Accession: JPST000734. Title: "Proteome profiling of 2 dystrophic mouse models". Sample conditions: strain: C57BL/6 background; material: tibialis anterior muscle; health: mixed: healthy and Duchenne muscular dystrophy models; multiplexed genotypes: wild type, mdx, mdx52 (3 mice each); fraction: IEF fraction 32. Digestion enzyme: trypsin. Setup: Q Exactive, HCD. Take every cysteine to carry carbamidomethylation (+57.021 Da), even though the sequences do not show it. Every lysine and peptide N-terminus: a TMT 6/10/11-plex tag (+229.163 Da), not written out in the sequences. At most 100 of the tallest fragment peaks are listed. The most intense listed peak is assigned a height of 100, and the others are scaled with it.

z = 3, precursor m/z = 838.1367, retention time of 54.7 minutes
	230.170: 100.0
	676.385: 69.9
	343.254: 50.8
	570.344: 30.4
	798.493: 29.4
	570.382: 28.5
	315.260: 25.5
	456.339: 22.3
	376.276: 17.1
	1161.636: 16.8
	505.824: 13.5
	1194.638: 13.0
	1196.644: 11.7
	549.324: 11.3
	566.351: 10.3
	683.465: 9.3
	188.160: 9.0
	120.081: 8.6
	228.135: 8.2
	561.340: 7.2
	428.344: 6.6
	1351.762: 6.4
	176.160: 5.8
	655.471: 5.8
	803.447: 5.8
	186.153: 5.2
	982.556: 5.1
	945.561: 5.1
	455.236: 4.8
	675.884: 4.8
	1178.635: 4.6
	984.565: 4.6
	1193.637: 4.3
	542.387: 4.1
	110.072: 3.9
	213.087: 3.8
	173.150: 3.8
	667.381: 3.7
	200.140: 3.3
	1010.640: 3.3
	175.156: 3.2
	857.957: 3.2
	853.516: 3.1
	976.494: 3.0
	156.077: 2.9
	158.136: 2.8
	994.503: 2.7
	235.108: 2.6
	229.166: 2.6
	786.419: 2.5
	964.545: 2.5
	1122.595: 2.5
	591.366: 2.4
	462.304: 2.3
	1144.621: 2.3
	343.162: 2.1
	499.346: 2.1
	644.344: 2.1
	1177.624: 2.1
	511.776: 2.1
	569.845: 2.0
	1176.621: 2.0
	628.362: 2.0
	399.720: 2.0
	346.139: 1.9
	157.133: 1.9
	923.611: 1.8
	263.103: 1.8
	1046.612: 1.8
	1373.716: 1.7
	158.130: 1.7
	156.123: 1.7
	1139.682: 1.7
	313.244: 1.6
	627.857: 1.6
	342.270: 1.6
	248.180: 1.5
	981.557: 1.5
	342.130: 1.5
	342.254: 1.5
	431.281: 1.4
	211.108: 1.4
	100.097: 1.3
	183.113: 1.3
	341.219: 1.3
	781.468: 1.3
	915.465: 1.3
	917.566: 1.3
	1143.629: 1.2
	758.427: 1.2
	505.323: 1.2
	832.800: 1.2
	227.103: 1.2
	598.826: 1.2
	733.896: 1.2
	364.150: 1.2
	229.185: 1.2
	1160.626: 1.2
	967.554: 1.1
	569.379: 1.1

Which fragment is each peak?
376.276 (y1) | 566.351 (y2) | 923.611 (y3) | 462.304 (y3^2) | 1010.640 (y4) | 505.824 (y4^2) | 1139.682 (y5) | 570.344 (y5^2) | 627.857 (y6^2) | 1351.762 (y7) | 676.385 (y7^2) | 733.896 (y8^2) | 857.957 (y10^2) | 915.465 (y11^2) | 343.254 (b1) | 456.339 (b2) | 570.382 (b3) | 683.465 (b4) | 798.493 (b5) | 945.561 (b6) | 1046.612 (b7) | 1161.636 (b8) | 1373.716 (b10) | 549.324 (y2-17) | 561.340 (y5-18^2) | 667.381 (y7-18^2) | 781.468 (b5-17) | 1143.629 (b8-18) | 315.260 (a1) | 428.344 (a2) | 542.387 (a3) | 655.471 (a4) | 917.566 (a6) | 200.140 (internal-IN-28) | 213.087 (internal-DP) | 228.135 (internal-IN) | 235.108 (internal-DF-28) | 263.103 (internal-DF) | 341.219 (internal-INI) | 342.130 (internal-PDE) | 343.162 (internal-NID) | 346.139 (internal-DFT-18) | 364.150 (internal-DFT) | 786.419 (internal-PDESK) | 976.494 (internal-PDESKW(kyn)) | 120.081 (immonium F) | 230.170 (cleaved tag) | 628.362 (y6^2 isotope)

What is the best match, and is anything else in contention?
LINIDFTDPDESKW(kyn)K
P(correct): 0.90

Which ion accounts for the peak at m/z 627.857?
The peak at m/z 627.857 belongs to y6^2, i.e. the last 6 residues (DESKWK), charge 2+.